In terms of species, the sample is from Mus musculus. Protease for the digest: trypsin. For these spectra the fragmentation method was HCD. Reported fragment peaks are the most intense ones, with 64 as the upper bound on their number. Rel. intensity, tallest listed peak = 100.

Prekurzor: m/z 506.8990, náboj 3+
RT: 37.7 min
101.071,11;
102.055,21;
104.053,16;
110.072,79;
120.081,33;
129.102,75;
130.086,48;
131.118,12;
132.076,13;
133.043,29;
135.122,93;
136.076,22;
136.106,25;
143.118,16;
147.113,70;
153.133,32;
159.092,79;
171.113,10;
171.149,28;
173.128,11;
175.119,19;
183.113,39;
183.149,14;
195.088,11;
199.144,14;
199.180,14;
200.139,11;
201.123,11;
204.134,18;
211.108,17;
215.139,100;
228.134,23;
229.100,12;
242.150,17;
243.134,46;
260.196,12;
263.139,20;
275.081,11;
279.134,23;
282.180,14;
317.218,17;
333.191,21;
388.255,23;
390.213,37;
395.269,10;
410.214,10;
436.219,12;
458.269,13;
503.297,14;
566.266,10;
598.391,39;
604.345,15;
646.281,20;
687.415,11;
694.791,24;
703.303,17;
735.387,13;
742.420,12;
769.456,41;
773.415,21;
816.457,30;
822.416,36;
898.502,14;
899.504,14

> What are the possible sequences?
* LNC[Carbamidomethyl]DGHSMTLGWK (99%)

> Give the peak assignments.
147.113: y1
333.191: y2
390.213: y3
503.297: y4
604.345: y5
735.387: y6
822.416: y7
566.266: y10^2
646.281: y11^2
703.303: y12^2
228.134: b2
129.102: y1-H2O
130.086: y1-NH3
694.791: y12-NH3^2
211.108: b2-NH3
200.139: a2
104.053: immonium M
110.072: immonium H
133.043: immonium C(cam)
159.092: immonium W

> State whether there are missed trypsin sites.
It has none.

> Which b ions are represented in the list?
b2.

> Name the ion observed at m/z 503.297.
The ion observed at m/z 503.297 is y4. It represents the last 4 residues (LGWK), charge 1+.

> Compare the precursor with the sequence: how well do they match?
-0.2 ppm, based on a calculated m/z of 506.8991.